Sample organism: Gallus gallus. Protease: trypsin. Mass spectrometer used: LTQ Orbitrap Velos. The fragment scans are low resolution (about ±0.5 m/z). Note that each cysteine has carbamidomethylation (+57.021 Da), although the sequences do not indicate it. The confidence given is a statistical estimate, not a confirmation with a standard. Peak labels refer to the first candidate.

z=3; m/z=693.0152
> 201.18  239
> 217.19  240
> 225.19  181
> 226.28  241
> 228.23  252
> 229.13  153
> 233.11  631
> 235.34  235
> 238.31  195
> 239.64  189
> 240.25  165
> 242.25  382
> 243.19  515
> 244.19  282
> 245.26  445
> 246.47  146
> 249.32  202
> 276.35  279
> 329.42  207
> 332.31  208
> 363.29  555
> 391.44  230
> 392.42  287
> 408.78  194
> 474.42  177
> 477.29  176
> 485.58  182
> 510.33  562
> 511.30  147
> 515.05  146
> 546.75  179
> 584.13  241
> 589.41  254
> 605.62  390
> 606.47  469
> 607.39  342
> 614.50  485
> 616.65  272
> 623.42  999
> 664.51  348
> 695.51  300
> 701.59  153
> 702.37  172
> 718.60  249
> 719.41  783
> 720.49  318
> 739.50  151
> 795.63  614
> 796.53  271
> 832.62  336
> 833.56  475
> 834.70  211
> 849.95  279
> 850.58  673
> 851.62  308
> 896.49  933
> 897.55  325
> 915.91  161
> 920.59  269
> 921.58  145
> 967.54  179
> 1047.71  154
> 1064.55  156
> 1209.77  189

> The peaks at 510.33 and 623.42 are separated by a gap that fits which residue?
Delta = 113.09; match: leucine or isoleucine (L/I) (residue mass 113.08).

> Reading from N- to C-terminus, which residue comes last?
Lysine (K).

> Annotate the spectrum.
ion	m/z
b2	201.18
y2	276.35
y3	363.29
y4	510.33
y4 isotope	511.30
b5-NH3	589.41
y11++	614.50
y5	623.42
b6-NH3	702.37
b6	719.41
b6 isotope	720.49
y7	795.63
y7 isotope	796.53
b7	850.58
b7 isotope	851.62
y8	896.49
y8 isotope	897.55
y9	967.54

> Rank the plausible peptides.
{"SLQNYIMPYATTAIFSEK": "99%"}

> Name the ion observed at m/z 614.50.
m/z 614.50 is labelled y11++, which refers to the last 11 residues (PYATTAIFSEK), charge 2+.

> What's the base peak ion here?
It is y5 at m/z 623.42: the last 5 residues (IFSEK), charge 1+.